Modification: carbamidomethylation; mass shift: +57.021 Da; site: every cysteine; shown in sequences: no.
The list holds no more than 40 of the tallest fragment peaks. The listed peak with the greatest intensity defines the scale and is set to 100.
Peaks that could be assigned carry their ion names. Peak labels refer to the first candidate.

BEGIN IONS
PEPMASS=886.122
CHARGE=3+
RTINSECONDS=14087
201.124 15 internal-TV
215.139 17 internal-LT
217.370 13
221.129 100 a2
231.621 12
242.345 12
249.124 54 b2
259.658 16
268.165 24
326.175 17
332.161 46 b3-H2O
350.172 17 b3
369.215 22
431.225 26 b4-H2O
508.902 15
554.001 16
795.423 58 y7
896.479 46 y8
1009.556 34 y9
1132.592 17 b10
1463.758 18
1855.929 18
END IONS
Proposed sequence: TFTVTEKPEVIDASELTP(ox)AVTTYK
How sure: 35%
Neutral mass: 2655.344 Da

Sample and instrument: The protease here was trypsin. The instrument in this experiment was Q Exactive HF; ions were fragmented by HCD.